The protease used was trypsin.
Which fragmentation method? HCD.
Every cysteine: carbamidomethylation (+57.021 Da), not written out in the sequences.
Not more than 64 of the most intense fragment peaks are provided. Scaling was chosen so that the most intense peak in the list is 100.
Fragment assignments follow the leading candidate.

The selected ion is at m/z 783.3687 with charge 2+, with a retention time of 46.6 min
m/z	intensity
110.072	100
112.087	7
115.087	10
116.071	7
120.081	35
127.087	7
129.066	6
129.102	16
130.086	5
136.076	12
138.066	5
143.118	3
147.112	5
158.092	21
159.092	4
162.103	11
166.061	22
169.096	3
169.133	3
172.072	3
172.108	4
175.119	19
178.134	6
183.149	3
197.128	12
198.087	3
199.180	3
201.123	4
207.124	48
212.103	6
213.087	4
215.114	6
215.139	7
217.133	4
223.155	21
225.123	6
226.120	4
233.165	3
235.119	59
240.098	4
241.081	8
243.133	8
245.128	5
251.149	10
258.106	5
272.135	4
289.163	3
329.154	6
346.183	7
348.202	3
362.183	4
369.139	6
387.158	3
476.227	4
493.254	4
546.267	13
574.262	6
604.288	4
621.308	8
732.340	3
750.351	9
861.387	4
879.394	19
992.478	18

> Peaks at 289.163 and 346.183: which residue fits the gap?
The step is 57.020; glycine (G) has residue mass 57.021 and matches it.

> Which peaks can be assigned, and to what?
175.119  y1 +R
289.163  y3 +GG
346.183  y4 +G
493.254  y5 +F
621.308  y6 +Q
750.351  y7 +E
879.394  y8 +E
992.478  y9 +I
225.123  b2 +[Gln->pyro-Glu]-QL
574.262  b5 +DPH
158.092  y1-NH3
215.114  y2-NH3
272.135  y3-NH3
329.154  y4-NH3
476.227  y5-NH3
604.288  y6-NH3
732.340  y7-H2O
861.387  y8-H2O
197.128  a2
546.267  a5
172.072  internal GGG
207.124  internal PH-CO
213.087  internal DP
215.139  internal IE-CO
223.155  internal HI-CO
235.119  internal PH
240.098  internal EQ-H2O
243.133  internal IE
251.149  internal HI
258.106  internal EQ
348.202  internal PHI
110.072  imm(H)
112.087  imm(R-NH3)
120.081  imm(F)

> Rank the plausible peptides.
#1 [Gln->pyro-Glu]-QLDPHIEEQFGGGR 0.99

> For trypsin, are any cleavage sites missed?
No site was missed.

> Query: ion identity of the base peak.
Peak at m/z 110.072, assigned imm(H): the immonium ion of histidine.